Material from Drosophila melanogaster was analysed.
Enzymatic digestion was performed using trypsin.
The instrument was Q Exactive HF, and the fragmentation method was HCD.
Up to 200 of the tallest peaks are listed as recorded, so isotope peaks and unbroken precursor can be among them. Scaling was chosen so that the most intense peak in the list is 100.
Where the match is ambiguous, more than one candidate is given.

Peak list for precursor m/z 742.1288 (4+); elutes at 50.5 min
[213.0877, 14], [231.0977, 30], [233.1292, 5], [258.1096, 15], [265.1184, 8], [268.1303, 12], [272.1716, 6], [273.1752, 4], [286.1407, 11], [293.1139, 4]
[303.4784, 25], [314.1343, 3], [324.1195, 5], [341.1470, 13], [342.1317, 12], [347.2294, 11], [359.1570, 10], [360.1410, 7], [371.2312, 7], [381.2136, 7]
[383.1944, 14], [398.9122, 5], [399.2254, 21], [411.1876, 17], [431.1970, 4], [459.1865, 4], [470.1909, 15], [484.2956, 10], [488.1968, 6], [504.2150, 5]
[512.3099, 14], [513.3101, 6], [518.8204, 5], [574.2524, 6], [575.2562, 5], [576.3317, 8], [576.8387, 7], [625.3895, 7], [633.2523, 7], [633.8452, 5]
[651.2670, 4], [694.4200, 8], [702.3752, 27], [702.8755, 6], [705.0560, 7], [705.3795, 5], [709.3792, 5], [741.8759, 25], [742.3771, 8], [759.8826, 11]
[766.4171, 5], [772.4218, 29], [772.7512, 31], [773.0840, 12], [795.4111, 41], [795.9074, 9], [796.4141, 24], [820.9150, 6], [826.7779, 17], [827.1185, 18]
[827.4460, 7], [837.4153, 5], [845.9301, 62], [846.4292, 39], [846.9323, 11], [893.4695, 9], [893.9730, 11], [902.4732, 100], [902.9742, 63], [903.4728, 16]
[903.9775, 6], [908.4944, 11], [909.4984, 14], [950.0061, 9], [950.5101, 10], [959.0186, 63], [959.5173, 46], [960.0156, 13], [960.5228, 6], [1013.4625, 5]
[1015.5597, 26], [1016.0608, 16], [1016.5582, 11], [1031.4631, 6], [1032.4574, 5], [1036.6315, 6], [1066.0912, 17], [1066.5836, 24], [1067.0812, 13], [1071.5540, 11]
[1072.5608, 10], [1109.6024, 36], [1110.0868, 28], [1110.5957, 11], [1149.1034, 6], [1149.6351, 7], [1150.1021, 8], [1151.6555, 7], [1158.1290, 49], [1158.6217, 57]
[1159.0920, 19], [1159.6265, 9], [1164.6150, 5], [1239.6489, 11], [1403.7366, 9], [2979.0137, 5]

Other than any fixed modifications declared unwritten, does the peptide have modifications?
Negative.

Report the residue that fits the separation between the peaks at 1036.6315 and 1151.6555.
The difference is 115.0240, which corresponds to aspartate (D), residue mass 115.0269.

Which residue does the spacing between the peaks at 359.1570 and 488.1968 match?
Gap 129.0398: glutamate (E), residue mass 129.0426.

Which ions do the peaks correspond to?
347.23 is y3+ +SLK, 484.30 is y4+ +H, 694.42 is y6+ +PL, 1036.63 is y9+ +RVS, 518.82 is y9++, 1151.66 is y10+ +D, 576.33 is y10++, 633.85 is y11++ +D, 1403.74 is y12+ +H, 702.38 is y12++, 759.88 is y13++ +D, 795.41 is y14++ +A, 845.93 is y15++ +T, 902.47 is y16++ +L, 959.02 is y17++ +I, 1015.56 is y18++ +L, 1066.09 is y19++ +T, 1109.60 is y20++ +S, 1158.13 is y21++ +P, 772.42 is y21+++, 1239.65 is y22++ +Y, 826.78 is y22+++, 258.11 is b3+ +GAE, 359.16 is b4+ +T, 488.20 is b5+ +E, 651.27 is b6+ +Y, 837.42 is y15-NH3++, 893.47 is y16-H2O++, 893.97 is y16-NH3++, 950.01 is y17-H2O++, 1149.10 is y21-H2O++, 341.15 is b4-H2O+, 470.19 is b5-H2O+, 633.25 is b6-H2O+, 1031.46 is b10-H2O+, 213.09 is ET-H2O internal, 231.10 is ET internal, 265.12 is EY-CO internal, 268.13 is PST-H2O internal, 286.14 is PST internal, 293.11 is EY internal, 342.13 is ETE-H2O internal, 360.14 is ETE internal, 399.23 is PSTL internal, 512.31 is PSTLI internal, 513.31 is PSTLI internal isotope, 576.84 is y10++ isotope, 702.88 is y12++ isotope, 772.75 is y21+++ isotope, 773.08 is y21+++ 2nd isotope, 795.91 is y14++ isotope, 827.12 is y22+++ isotope, 827.45 is y22+++ 2nd isotope, 846.43 is y15++ isotope, 846.93 is y15++ 2nd isotope, 902.97 is y16++ isotope, 903.47 is y16++ 2nd isotope, 903.98 is y16++ 3rd isotope, 950.51 is y17-H2O++ isotope, 959.52 is y17++ isotope, 960.02 is y17++ 2nd isotope, 960.52 is y17++ 3rd isotope, 1016.06 is y18++ isotope, 1016.56 is y18++ 2nd isotope, 1032.46 is b10-H2O+ isotope, 1066.58 is y19++ isotope, 1067.08 is y19++ 2nd isotope, 1158.62 is y21++ isotope

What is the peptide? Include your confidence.
#1 GAETEYPSTLILTADHDDRVSPLHSLK - very high

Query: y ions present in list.
y3, y4, y6, y9, y10, y11, y12, y13, y14, y15, y16, y17, y18, y19, y20, y21 and y22.

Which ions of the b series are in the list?
b3, b4, b5 and b6.

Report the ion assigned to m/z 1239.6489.
The ion observed at m/z 1239.6489 is y22++. It represents the last 22 residues (YPSTLILTADHDDRVSPLHSLK), charge 2+.